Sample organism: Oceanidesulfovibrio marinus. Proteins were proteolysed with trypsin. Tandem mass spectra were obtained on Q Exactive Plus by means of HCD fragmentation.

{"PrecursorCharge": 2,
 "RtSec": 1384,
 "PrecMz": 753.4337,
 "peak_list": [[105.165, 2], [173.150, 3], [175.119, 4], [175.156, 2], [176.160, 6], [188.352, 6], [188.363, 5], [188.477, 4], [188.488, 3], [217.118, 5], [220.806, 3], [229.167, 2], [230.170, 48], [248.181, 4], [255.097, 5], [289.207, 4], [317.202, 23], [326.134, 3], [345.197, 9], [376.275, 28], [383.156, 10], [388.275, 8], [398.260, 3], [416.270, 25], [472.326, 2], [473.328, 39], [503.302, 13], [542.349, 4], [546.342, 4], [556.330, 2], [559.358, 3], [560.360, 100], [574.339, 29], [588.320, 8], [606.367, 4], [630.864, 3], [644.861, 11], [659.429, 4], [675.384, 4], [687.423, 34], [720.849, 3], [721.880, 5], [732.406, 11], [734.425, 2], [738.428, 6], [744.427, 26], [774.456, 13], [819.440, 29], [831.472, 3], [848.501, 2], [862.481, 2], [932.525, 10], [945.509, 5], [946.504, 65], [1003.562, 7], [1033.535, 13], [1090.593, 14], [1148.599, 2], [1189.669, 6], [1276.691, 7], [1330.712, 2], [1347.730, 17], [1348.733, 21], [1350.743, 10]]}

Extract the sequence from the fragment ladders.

The precursor ion at m/z 753.4337 carries charge 2+, so its neutral mass is 1504.853 Da.

Take water plus a proton (19.018) as the start and read the y series from the C-terminus:
y1 376.275: +357.257 = K(+229.16)
y2 473.328: +97.053 = P
y3 560.360: +87.032 = S
y4 675.384: +115.024 = D
y5 732.406: +57.022 = G
y6 819.440: +87.034 = S
y7 932.525: +113.085 = L/I
y8 1003.562: +71.037 = A
y9 1090.593: +87.031 = S
y10 1189.669: +99.076 = V
Interval from the last y ion to the full peptide (MH+): 316.19 = S with the terminal +229.16

b fragments, read from the N-terminus, starting with one proton (1.007):
b1 317.202: +316.195 = S with the terminal +229.16
b2 416.270: +99.068 = V
b3 503.302: +87.032 = S
b4 574.339: +71.037 = A
b5 687.423: +113.084 = L/I
b6 774.456: +87.033 = S
b7 831.472: +57.016 = G
b8 946.504: +115.032 = D
b9 1033.535: +87.031 = S
From: last b ion; to: whole peptide (MH+ - H2O); difference: 454.31 = a gap that may be K(+229.16) + P (this step gives no order)

Record: peptide (+229.16)-SVSAISGDSPK(+229.16), matched; mass 1504.850 Da, calculated. These steps cannot tell L from I.

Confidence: very high
Assigned peaks: [(230.170, "cleaved tag"), (289.207, "a1"), (317.202, "b1"), (376.275, "y1"), (388.275, "a2"), (398.260, "b2-H2O"), (416.270, "b2"), (473.328, "y2"), (503.302, "b3"), (542.349, "y3-H2O"), (546.342, "a4"), (556.330, "b4-H2O"), (560.360, "y3"), (574.339, "b4"), (659.429, "a5"), (675.384, "y4"), (687.423, "b5"), (732.406, "y5"), (744.427, "precursor-H2O 2+"), (774.456, "b6"), (819.440, "y6"), (831.472, "b7"), (932.525, "y7"), (946.504, "b8"), (1003.562, "y8"), (1033.535, "b9"), (1090.593, "y9"), (1189.669, "y10")]